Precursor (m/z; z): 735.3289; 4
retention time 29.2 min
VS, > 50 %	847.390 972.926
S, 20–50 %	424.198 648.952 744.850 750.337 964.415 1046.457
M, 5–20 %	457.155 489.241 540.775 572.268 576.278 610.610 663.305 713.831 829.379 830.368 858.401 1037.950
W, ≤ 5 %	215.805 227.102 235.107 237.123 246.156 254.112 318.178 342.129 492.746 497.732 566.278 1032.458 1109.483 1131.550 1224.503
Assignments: 318.178 y(3)+ +GNK, 489.241 y(5)+ +GN, 576.278 y(6)+ +S, 663.305 y(7)+ +S, 750.337 y(8)+ +S, 847.390 y(9)+ +P, 424.198 y(9)++, 497.732 y(10)++ +F, 1109.483 y(11)+ +D, 1224.503 y(12)+ +D, 237.123 b(4)++, 744.850 b(14)++, 572.268 b(16)+++ +PE, 610.610 b(17)+++ +D, 972.926 b(18)++ +D, 648.952 b(18)+++, 1046.457 b(19)++ +F, 829.379 y(9)-H2O+, 830.368 y(9)-NH3+, 964.415 b(18)-NH3++, 1037.950 b(19)-NH3++, 227.102 internal PE, 342.129 internal PED, 457.155 internal PEDD
Putative peptide: QRTSGSGFHREGSTPEDDFPSSSGNGNK
Confidence in the match: highly likely, 90%
Runners-up: none found
Molecular formula: C119H180N40O48
Cleavages seen: 11 of 27
Source protein: Pre-mRNA-splicing regulator WTAP (Wtap, Q9ER69)
Residues: 285-312
Organism: Mus musculus
Residues whose order the peaks leave open: Q1-S4, G5-T14, P15-E16, G24-N25, G26-K28

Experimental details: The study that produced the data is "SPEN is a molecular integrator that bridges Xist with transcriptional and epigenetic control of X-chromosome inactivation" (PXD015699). The sample was obtained from Mus musculus. Conditions of this sample: material: nuclear extract; extract: GFP-trap immunoprecipitate. The proteins underwent trypsin digestion. These are HCD spectra acquired on Q Exactive HF-X.